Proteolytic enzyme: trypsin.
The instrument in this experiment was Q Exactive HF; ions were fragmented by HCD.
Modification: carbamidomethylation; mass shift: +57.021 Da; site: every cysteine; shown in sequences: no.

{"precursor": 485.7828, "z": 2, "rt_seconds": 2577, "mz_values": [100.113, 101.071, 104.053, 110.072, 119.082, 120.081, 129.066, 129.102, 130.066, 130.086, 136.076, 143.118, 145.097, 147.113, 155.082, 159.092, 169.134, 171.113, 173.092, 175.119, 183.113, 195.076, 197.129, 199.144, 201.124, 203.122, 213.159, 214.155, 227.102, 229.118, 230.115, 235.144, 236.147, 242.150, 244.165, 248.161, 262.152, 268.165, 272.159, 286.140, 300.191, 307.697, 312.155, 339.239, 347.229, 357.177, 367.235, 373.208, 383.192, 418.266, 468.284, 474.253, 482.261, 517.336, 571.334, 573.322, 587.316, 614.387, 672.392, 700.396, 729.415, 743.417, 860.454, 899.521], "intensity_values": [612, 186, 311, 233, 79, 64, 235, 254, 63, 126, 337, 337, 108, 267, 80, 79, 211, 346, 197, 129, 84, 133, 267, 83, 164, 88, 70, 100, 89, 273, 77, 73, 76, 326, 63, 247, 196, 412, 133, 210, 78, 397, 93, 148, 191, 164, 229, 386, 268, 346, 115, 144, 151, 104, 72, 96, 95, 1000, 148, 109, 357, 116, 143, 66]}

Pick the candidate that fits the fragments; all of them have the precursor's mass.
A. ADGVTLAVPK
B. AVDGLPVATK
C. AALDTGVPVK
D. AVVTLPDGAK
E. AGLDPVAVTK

E fits best.

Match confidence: 0.99
Fragment ions: [(101.071, "a2"), (129.066, "b2"), (129.102, "y1-H2O"), (130.086, "y1-NH3"), (147.113, "y1"), (214.155, "a3"), (242.150, "b3"), (248.161, "y2"), (268.165, "internal PVA"), (272.159, "internal AVT"), (286.140, "internal GLD"), (307.697, "y6++"), (312.155, "internal DPV"), (347.229, "y3"), (357.177, "b4"), (367.235, "internal PVAV"), (383.192, "internal GLDP"), (418.266, "y4"), (468.284, "internal PVAVT"), (517.336, "y5"), (614.387, "y6"), (729.415, "y7"), (899.521, "y9")]